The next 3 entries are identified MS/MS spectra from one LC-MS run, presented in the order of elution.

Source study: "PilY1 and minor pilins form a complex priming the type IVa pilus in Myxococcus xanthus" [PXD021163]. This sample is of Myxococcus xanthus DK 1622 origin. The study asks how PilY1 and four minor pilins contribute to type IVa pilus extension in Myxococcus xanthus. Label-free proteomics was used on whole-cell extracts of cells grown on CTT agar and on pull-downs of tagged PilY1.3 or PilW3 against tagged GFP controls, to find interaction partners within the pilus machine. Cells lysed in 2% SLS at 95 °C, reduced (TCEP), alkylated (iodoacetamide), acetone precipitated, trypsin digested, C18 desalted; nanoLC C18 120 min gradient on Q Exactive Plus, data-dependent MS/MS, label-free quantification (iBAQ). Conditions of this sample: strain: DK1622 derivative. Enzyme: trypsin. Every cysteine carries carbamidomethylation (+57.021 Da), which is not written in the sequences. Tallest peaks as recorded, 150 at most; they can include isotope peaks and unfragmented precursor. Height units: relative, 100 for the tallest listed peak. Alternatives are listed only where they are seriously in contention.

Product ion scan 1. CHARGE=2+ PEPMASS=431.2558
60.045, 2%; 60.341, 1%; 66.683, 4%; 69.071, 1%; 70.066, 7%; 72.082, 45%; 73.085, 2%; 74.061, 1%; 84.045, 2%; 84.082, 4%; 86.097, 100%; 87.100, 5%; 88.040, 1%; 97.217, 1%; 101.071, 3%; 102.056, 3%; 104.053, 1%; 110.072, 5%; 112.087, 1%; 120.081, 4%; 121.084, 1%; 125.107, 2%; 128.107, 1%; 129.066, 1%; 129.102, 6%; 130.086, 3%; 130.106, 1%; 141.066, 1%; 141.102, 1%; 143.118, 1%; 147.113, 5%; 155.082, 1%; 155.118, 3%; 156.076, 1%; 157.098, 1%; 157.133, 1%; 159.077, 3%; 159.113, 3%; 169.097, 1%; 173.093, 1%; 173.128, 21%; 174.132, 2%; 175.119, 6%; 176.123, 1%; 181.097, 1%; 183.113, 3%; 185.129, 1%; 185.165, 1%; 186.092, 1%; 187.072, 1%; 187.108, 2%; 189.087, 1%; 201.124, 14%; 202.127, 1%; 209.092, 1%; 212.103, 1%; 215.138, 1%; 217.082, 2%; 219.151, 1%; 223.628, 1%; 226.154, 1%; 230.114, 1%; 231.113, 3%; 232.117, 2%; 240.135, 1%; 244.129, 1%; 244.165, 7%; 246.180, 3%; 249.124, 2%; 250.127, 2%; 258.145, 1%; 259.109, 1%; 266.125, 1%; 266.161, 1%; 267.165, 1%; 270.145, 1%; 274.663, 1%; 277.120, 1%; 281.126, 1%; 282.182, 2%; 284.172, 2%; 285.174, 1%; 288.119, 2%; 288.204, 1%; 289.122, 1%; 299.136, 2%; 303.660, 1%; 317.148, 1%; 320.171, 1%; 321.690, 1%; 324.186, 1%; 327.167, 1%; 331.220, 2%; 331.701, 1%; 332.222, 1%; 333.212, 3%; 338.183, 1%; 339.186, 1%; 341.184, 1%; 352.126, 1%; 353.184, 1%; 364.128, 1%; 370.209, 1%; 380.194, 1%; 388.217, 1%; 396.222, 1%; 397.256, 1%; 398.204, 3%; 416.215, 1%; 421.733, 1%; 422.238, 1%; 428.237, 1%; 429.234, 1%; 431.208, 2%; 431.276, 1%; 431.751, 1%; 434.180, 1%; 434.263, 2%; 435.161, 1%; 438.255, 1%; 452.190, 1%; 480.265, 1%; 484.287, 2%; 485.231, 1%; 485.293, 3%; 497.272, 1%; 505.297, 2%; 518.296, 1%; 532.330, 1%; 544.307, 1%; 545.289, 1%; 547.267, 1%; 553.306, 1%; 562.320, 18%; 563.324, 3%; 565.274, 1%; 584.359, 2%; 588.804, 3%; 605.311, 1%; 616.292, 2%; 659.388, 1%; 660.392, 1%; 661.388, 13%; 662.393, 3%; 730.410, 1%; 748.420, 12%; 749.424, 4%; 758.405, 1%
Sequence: LSVGATSVK
Confidence in the match: firm, 99%
Measured neutral mass: 860.497 Da; Order not shown by the fragments: none
Identified fragments: 86.10 immonium L/I, 72.08 immonium V, 173.13 a(2), 562.32 y(6), 201.12 b(2), 661.39 y(7), 748.42 y(8), 129.10 y(1)-H2O, 87.10 immonium L/I M+1, 147.11 y(1), 749.42 y(8) M+1, 84.08 immonium K-NH3, 159.11 SV-CO internal, 662.39 y(7) M+1, 183.11 b(2)-H2O, 333.21 y(3), 563.32 y(6) M+1, 246.18 y(2), 101.07 GA-CO internal, 130.09 y(1)-NH3, 434.26 y(4), 282.18 b(3)-H2O, 505.30 y(5), 73.09 immonium V M+1, 60.05 immonium S, 174.13 a(2) M+1, 187.11 SV internal, 157.10 VG internal, 730.41 y(8)-H2O, 74.06 immonium T, 129.07 GA internal, 189.09 TS internal, 244.13 SVG internal, 545.29 y(6)-NH3, 169.10 SV-H2O internal, 202.13 b(2) M+1, 230.11 GAT internal, 212.10 GAT-H2O internal, 544.31 y(6)-H2O, 317.15 GATS internal, 130.11 y(1)-H2O M+1, 173.09 AT internal, 155.08 AT-H2O internal

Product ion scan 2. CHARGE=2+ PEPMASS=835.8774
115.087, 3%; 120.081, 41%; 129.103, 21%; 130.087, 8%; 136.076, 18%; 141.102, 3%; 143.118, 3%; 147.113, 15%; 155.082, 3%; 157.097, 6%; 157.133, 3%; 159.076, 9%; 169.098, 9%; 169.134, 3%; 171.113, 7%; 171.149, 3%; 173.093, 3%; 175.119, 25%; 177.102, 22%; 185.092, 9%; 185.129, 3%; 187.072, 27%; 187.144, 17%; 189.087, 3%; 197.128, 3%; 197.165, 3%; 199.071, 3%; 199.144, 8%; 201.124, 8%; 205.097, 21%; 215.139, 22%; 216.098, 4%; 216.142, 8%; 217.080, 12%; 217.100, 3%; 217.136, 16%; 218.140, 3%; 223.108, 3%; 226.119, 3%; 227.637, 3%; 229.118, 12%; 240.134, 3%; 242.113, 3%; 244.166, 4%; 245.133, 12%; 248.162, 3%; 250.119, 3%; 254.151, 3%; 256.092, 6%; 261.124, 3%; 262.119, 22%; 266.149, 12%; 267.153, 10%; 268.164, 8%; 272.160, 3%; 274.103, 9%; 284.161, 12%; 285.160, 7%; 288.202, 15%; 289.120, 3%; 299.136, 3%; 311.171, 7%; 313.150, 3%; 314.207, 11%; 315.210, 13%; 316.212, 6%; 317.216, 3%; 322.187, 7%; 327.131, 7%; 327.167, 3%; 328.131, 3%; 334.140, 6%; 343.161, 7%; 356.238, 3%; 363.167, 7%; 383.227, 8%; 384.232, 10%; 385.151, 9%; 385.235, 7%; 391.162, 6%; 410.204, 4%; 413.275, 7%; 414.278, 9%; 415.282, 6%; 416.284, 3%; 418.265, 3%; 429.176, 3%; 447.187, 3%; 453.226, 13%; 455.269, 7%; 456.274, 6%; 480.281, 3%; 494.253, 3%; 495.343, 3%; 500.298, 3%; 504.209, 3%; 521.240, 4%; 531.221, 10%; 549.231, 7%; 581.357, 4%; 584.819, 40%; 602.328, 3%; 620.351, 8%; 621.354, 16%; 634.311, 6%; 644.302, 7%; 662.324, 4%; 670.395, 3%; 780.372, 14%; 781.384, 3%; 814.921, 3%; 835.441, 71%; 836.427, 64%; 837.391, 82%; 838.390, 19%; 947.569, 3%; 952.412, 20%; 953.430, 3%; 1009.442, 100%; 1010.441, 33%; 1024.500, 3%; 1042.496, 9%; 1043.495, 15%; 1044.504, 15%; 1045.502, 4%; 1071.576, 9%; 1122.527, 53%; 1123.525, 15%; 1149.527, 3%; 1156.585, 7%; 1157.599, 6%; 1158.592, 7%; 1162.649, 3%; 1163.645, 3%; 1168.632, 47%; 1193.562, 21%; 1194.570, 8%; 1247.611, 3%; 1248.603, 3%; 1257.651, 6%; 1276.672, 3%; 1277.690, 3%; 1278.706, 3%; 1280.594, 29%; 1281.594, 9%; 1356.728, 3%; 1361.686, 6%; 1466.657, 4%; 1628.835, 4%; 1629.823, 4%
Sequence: GFGESALGDGPTEMFR
Confidence in the match: firm, 99%
Measured neutral mass: 1669.740 Da; Order not shown by the fragments: G1-F2, D9-G10, P11-E13
Identified fragments: 1009.44 y(9), 1122.53 y(10), 120.08 immonium F, 1010.44 y(9) M+1, 1280.59 y(12), 175.12 y(1), 177.10 a(2), 262.12 b(3), 1193.56 y(11), 205.10 b(2), 952.41 y(8), 1123.53 y(10) M+1, 780.37 y(6), 453.23 y(3), 531.22 b(6)-H2O, 1281.59 y(12) M+1, 274.10 GES internal, 1194.57 y(11) M+1, 363.17 a(4), 343.16 LGDG internal, 549.23 b(6), 644.30 b(7)-H2O, 327.13 GDGP internal, 322.19 y(2), 391.16 b(4), 334.14 FGE internal, 256.09 GES-H2O internal, 1466.66 y(14), 521.24 a(6), 272.16 SAL internal, 328.13 GDGP internal M+1, 254.15 SAL-H2O internal

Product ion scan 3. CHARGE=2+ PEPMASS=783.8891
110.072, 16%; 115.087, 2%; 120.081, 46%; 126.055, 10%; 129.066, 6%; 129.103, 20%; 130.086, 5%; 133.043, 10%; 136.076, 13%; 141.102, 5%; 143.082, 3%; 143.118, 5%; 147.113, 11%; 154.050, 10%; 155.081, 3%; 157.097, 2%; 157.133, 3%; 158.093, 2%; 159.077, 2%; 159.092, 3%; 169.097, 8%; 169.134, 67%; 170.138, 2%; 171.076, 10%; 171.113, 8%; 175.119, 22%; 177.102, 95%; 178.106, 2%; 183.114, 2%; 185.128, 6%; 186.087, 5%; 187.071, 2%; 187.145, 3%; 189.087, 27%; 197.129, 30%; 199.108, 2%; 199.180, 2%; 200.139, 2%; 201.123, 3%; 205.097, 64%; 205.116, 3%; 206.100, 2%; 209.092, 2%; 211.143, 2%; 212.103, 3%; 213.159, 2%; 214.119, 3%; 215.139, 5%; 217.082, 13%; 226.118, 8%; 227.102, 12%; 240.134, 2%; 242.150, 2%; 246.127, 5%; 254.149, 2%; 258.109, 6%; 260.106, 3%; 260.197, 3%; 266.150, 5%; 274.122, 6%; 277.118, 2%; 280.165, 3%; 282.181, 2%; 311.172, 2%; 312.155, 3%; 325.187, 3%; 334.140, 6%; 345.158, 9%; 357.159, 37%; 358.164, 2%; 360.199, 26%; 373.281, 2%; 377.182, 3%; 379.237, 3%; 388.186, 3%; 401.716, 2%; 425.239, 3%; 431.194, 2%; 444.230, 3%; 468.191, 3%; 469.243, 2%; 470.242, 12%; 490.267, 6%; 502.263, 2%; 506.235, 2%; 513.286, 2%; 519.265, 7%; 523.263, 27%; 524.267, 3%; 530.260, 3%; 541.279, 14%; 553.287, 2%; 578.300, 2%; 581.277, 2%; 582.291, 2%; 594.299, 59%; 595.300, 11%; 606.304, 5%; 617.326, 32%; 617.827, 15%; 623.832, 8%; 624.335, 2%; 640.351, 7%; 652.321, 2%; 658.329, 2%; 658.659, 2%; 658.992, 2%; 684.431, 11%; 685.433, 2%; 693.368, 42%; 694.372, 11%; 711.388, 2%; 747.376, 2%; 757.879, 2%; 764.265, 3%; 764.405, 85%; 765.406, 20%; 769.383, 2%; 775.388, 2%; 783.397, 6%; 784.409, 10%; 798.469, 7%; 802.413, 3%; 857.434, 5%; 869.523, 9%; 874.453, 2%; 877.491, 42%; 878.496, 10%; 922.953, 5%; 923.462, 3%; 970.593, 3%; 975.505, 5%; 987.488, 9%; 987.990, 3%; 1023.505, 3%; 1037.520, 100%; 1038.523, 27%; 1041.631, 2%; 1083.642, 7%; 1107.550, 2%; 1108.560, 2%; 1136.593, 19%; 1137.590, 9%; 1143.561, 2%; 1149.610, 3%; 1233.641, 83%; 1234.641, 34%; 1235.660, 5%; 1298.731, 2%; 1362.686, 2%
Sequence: GFEPVCLAVAYGQR
Confidence in the match: firm, 99%
Measured neutral mass: 1565.764 Da; Order not shown by the fragments: G1-F2, G12-Q13
Identified fragments: 1037.52 y(9), 177.10 a(2), 764.41 y(7), 1233.64 y(11), 169.13 PV-CO internal, 205.10 b(2), 594.30 y(5), 120.08 immonium F, 877.49 y(8), 693.37 y(6), 357.16 PVC internal, 1234.64 y(11) M+1, 617.33 y(11)++, 197.13 PV internal, 523.26 y(4), 1038.52 y(9) M+1, 360.20 y(3), 175.12 y(1), 765.41 y(7) M+1, 1136.59 y(10), 617.83 y(11)++ M+1, 541.28 PVCLA internal, 136.08 immonium Y, 470.24 PVCL internal, 227.10 EP internal, 595.30 y(5) M+1, 694.37 y(6) M+1, 878.50 y(8) M+1, 133.04 immonium C(cam), 345.16 CLA internal, 1137.59 y(10) M+1, 171.11 AV internal, 640.35 PVCLAV internal, 519.27 y(9)++, 274.12 CL internal, 334.14 b(3), 185.13 LA internal, 246.13 CL-CO internal, 143.12 AV-CO internal, 186.09 GQ internal, 444.23 VCLA internal, 524.27 y(4) M+1, 530.26 b(5), 260.11 VC internal, 157.13 LA-CO internal, 242.15 AVA internal, 358.16 PVC internal M+1, 506.24 y(4)-NH3, 277.12 FE internal, 170.14 PV-CO internal M+1, 158.09 y(1)-NH3, 199.11 EP-CO internal, 178.11 a(2) M+1, 206.10 b(2) M+1, 431.19 b(4), 1362.69 y(12), 747.38 y(7)-NH3, 209.09 EP-H2O internal, 502.26 a(5)